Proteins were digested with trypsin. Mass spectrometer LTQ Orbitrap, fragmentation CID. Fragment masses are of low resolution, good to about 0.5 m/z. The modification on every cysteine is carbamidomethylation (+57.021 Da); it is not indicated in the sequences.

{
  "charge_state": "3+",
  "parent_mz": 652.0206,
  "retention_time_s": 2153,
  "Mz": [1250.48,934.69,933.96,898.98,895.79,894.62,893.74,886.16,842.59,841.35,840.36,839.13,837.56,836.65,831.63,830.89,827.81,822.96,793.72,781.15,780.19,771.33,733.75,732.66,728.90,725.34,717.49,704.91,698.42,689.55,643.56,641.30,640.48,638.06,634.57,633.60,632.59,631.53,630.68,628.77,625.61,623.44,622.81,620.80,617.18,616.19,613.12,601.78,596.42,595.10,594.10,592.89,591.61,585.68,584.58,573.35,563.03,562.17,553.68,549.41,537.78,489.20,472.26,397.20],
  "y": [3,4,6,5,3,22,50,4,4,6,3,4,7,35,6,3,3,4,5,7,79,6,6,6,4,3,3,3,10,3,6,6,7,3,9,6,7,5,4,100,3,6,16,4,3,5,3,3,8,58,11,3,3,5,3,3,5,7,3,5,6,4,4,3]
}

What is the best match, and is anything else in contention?
APNLYNAIHEVVQETKK (99%)

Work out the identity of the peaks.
[(628.77, "y_16^3+"), (780.19, "y_13^2+"), (893.74, "y_15^2+"), (836.65, "y_14^2+"), (622.81, "y_16-H2O^3+"), (698.42, "y_12^2+"), (732.66, "y_6")]

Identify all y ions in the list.
y6, y12, y13, y14, y15 and y16.

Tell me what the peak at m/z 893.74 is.
The peak at m/z 893.74 is the ion y_15^2+, which here means the last 15 residues (NLYNAIHEVVQETKK), charge 2+.

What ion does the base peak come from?
The identity of the m/z 628.77 peak is y_16^3+: the last 16 residues (PNLYNAIHEVVQETKK), charge 3+.

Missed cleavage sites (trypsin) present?
missed=1; after K16.